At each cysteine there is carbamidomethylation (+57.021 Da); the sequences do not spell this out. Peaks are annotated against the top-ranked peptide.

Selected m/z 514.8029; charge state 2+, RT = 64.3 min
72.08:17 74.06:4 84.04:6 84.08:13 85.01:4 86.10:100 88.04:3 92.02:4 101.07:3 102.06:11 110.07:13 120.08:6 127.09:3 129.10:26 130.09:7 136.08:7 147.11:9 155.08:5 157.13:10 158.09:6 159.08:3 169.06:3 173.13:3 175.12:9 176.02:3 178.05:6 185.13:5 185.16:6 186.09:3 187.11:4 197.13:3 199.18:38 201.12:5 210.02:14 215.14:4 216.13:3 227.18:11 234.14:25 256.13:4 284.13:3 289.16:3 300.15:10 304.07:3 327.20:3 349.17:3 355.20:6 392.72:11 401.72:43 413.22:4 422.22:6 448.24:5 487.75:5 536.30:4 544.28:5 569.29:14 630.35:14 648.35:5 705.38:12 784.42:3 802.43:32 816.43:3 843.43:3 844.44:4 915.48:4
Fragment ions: 147.11 is y1+, 234.14 is y2+, 349.17 is y3+, 448.24 is y4+, 648.35 is y6+, 705.38 is y7+, 802.43 is y8+, 401.72 is y8++, 227.18 is b2+, 129.10 is y1-H2O+, 130.09 is y1-NH3+, 216.13 is y2-H2O+, 630.35 is y6-H2O+, 784.42 is y8-H2O+, 392.72 is y8-H2O++, 199.18 is a2+, 127.09 is internal PG-CO, 155.08 is internal PG, 159.08 is internal GT, 173.13 is internal TV-CO, 201.12 is internal TV, 256.13 is internal PGT, 355.20 is internal PGTV, 569.29 is internal PGTVVD, 72.08 is V immonium, 74.06 is T immonium, 84.08 is K-NH3 immonium, 86.10 is L/I immonium, 88.04 is D immonium
Hits:
1. ILPGTVVDSK	near certain
Modified residues: none
Calculated monoisotopic mass: 1027.5914 Da
Precursor mass error: -0.1 ppm
Intensity explained: 69%
Backbone bonds with an ion: 7 of 9
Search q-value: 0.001
Measured neutral mass: 1027.591 Da
Cleavage: one end was not made by the enzyme

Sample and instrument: Sample origin: Arabidopsis thaliana. Sample details: material: seedlings, GFP immunoprecipitate. Digest: trypsin. Acquisition instrument: Q Exactive Plus.